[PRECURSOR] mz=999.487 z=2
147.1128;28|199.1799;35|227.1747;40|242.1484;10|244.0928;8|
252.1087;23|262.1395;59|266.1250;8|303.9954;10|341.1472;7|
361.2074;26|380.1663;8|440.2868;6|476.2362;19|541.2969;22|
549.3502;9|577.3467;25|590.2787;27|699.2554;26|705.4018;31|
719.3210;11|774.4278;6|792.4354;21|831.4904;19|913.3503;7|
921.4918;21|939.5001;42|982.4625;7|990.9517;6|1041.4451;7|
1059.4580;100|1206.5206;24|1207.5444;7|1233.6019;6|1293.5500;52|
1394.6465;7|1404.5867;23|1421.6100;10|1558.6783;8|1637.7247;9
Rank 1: ILVNHQSFPNEENDVDK (0.99)
Formula: C86H132N24O31
Cleavages seen: 12 of 16
From protein: Ras-related protein Rab-32 (RAB32, Q13637)
Residues: 192-208
Protein's organism: Homo sapiens
Observed mass: 1996.959 Da
Interpreted peaks:
147.1128 → y1+
262.1395 → y2+
361.2074 → y3+
476.2362 → y4+
590.2787 → y5+
719.3210 → y6+
1059.4580 → y9+
1206.5206 → y10+
1293.5500 → y11+
1421.6100 → y12+
1558.6783 → y13+
227.1747 → b2+
440.2868 → b4+
577.3467 → b5+
705.4018 → b6+
792.4354 → b7+
939.5001 → b8+
1041.4451 → y9-H2O+
1404.5867 → y12-NH3+
774.4278 → b7-H2O+
921.4918 → b8-H2O+
199.1799 → a2+
549.3502 → a5+
244.0928 → NE internal
252.1087 → NH internal
266.1250 → HQ internal
341.1472 → PNE internal
380.1663 → NHQ internal
699.2554 → PNEEND internal

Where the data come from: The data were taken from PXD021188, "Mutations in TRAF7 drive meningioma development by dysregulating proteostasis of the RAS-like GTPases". The origin of the sample is Homo sapiens. Sample conditions: material: primary meningeal cells; extract: tryptic digest, total proteome. Digestion of the proteins employed trypsin. Spectra were acquired on Q Exactive HF.